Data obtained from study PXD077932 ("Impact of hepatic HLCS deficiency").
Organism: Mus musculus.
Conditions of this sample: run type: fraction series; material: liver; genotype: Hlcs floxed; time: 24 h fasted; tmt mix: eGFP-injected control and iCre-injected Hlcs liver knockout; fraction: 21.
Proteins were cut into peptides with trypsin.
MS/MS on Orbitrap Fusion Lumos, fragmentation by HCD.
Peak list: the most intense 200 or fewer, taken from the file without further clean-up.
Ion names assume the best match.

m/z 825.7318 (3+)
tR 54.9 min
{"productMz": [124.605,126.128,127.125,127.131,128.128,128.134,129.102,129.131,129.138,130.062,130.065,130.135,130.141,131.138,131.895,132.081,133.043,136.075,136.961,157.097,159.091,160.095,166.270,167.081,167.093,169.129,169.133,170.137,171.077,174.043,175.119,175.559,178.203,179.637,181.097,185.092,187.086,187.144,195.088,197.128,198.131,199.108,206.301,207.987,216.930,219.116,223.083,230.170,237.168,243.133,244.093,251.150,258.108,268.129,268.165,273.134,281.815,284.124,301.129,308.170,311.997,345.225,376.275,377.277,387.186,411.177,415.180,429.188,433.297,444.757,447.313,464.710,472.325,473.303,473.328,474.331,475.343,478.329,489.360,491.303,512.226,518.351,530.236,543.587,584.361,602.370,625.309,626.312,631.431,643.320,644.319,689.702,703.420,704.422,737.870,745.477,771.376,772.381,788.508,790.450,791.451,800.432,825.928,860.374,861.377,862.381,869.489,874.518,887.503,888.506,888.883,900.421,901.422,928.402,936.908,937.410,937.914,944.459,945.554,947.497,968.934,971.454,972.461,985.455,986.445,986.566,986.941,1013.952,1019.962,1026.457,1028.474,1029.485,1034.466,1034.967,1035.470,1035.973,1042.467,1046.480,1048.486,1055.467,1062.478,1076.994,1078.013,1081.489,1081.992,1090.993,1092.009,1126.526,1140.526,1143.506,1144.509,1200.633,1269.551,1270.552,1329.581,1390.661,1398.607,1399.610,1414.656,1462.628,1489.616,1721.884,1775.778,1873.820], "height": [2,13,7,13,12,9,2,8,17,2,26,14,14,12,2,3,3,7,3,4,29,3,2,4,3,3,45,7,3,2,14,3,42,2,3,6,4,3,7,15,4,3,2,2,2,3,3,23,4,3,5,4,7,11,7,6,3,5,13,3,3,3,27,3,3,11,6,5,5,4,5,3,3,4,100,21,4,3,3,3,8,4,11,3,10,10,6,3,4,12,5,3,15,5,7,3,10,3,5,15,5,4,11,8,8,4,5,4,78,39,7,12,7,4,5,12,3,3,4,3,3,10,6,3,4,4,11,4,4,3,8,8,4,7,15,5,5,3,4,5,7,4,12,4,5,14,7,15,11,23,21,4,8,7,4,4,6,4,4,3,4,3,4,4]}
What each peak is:
376.275 y1 +K[TMT6plex]
473.328 y2 +P
237.168 y2++
602.370 y3 +E
703.420 y4 +T
790.450 y5 +S
887.503 y6 +P
986.566 y7 +V
301.129 b2 +HY
429.188 b3 +Q
530.236 b4 +T
643.320 b5 +I
771.376 b6 +Q
900.421 b7 +E
971.454 b8 +A
1028.474 b9 +G
1143.506 b10 +D
1329.581 b11 +W
1489.616 b12 +C[Carbamidomethyl]
1873.820 b16
937.410 b16++
584.361 y3-H2O
869.489 y6-H2O
411.177 b3-H2O
512.226 b4-H2O
625.309 b5-H2O
928.402 b16-H2O++
273.134 a2
157.097 int PS-CO
167.081 int PS-H2O
169.133 int VP-CO
185.092 int PS
197.128 int VP
244.093 int AGD
258.108 int QE
415.180 int PSTE
133.043 C(cam) immonium
136.075 Y immonium
159.091 W immonium
230.170 cleaved tag
126.128 tag reporter
127.125 tag reporter
127.131 tag reporter
128.128 tag reporter
128.134 tag reporter
129.131 tag reporter
129.138 tag reporter
130.135 tag reporter
130.141 tag reporter
131.138 tag reporter
160.095 W immonium 13C
170.137 int VP-CO 13C
198.131 int VP 13C
377.277 y1 13C
474.331 y2 13C
626.312 b5-H2O 13C
644.319 b5 13C
704.422 y4 13C
772.381 b6 13C
791.451 y5 13C
888.506 y6 13C
901.422 b7 13C
937.914 b16++ 13C
972.461 b8 13C
1029.485 b9 13C
1144.509 b10 13C
Sequence: HYQTIQEAGDWC[Carbamidomethyl]VPSTEPK[TMT6plex] (prob. 99%)
Modifications: carbamidomethylation on C12 and a TMT 6/10/11-plex tag on K19 | Monoisotopic mass: 2474.1739 Da | Precursor error: -0.1 ppm | Share of listed intensity explained: 62% | Bond coverage: 17 of 18 | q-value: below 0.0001 | Protein: [Pyruvate dehydrogenase (acetyl-transferring)] kinase isozyme 2, mitochondrial (Pdk2, Q9JK42) | Protein positions: 381-399 | Protein's organism: Mus musculus | Order not shown by the fragments: H1-Y2